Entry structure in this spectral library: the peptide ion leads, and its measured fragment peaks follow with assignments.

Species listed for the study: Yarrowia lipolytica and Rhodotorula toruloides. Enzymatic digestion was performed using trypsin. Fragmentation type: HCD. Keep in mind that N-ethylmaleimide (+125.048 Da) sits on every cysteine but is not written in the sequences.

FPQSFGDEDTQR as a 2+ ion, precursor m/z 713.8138
add_peak(115.086, 5)
add_peak(117.157, 2)
add_peak(120.080, 19) imm F
add_peak(130.070, 2)
add_peak(144.504, 2)
add_peak(170.092, 2)
add_peak(175.117, 7) y1
add_peak(178.321, 11)
add_peak(183.077, 2)
add_peak(198.122, 3) internal PQ-CO
add_peak(203.235, 3)
add_peak(207.609, 2)
add_peak(216.097, 4) internal QS
add_peak(217.132, 19) a2
add_peak(226.117, 25) internal PQ
add_peak(245.127, 15) b2
add_peak(295.138, 3) internal PQS-H2O
add_peak(313.148, 11) internal PQS
add_peak(343.445, 3)
add_peak(355.177, 6) b3-H2O
add_peak(373.186, 10) b3
add_peak(404.222, 20) y3
add_peak(426.224, 3)
add_peak(432.219, 3)
add_peak(442.206, 7) b4-H2O
add_peak(460.218, 11) b4
add_peak(491.231, 3)
add_peak(492.230, 4)
add_peak(510.238, 4)
add_peak(519.251, 8) y4
add_peak(524.618, 3)
add_peak(555.280, 4)
add_peak(571.280, 3)
add_peak(573.292, 9)
add_peak(579.294, 5) a5
add_peak(582.748, 18) y10-H2O 2+
add_peak(589.281, 6) b5-H2O
add_peak(590.302, 2)
add_peak(591.301, 7)
add_peak(591.753, 9) y10 2+
add_peak(607.289, 4) b5
add_peak(622.758, 5)
add_peak(631.273, 11)
add_peak(631.768, 19) y11-NH3 2+
add_peak(640.279, 100) y11 2+
add_peak(648.293, 23) y5
add_peak(696.317, 5)
add_peak(704.807, 9) precursor-H2O 2+
add_peak(763.323, 10) y6
add_peak(820.340, 54) y7
add_peak(967.408, 48) y8
add_peak(1023.416, 5)
add_peak(1036.431, 5) y9-H2O
add_peak(1054.189, 3)
add_peak(1054.440, 90) y9
add_peak(1164.494, 7) y10-H2O
add_peak(1165.478, 24) y10-NH3
add_peak(1182.498, 45) y10
add_peak(1183.516, 6)
add_peak(1279.559, 6) y11
Confidence: confident